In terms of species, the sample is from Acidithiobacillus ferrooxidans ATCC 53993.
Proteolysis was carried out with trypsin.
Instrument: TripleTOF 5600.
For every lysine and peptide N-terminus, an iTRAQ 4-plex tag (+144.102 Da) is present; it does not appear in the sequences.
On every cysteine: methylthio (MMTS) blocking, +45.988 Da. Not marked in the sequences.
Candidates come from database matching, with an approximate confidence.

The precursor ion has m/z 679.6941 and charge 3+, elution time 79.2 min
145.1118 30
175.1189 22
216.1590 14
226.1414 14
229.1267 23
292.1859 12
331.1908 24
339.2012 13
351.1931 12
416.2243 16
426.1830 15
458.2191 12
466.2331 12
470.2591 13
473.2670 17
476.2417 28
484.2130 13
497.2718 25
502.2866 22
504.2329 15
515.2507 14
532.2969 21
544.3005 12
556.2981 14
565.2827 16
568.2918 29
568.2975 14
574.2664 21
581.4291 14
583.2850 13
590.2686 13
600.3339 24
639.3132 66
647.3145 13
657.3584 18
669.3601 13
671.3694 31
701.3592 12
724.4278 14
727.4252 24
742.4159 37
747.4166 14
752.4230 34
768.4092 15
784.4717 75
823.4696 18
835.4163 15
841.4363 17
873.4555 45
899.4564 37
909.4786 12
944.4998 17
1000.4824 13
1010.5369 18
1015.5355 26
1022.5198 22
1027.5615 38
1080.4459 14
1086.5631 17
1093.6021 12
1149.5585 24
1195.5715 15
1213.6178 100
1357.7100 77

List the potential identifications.
QSHAALAQAAAMAASPQIR
Confidence: firm, 99%

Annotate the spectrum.
175.12 y1+ | 568.30 b4+ | 724.43 a6+ | 742.42 y7+ | 752.42 b6+ | 823.47 b7+ | 873.46 y8+ | 944.50 y9+ | 1015.54 y10+ | 1086.56 y11+ | 1093.60 b10+

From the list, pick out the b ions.
b4, b6, b7 and b10.

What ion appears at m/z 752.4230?
Peak at m/z 752.4230, assigned b6+: the first 6 residues (QSHAAL), charge 1+.